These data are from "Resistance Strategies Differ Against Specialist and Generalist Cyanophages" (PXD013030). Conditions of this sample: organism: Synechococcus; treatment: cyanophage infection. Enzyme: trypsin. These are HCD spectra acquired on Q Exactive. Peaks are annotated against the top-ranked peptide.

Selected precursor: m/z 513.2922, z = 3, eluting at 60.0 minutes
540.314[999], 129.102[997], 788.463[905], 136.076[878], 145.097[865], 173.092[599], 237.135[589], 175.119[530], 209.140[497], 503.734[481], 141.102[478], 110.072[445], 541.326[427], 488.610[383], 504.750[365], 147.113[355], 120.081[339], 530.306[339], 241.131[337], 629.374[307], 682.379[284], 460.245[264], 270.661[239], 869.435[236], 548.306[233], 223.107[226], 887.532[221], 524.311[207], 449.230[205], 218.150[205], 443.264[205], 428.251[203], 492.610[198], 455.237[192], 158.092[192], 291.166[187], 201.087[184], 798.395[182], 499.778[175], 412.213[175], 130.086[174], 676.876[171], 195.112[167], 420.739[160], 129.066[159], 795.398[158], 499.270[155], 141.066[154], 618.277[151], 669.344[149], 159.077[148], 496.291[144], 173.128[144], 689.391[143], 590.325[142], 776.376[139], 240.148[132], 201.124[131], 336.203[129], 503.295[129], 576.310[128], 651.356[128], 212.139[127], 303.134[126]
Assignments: y1 +K (147.113), y2 +A (218.150), y4 +PQ (443.264), y5 +P (540.314), y5^2+ (270.661), y7 +EE (798.395), y8 +A (869.435), y9^2+ +K (499.270), y12^2+ +EIL (676.876), b3 +[+57.0215]-KEI (428.251), b8^2+ (499.778), b9^2+ +P (548.306), y1-H2O (129.102), y1-NH3 (130.086), y2-NH3 (201.124), b4-NH3 (524.311)
Leading candidate: [+57.0215]-KEILKAEEPPQAK
Assignment confidence: 0.45
Other possibilities: K[+57.0215]EILKAEEPPQAK [0.40]
These differ only in where the modification sits.
Measured neutral mass: 1536.855 Da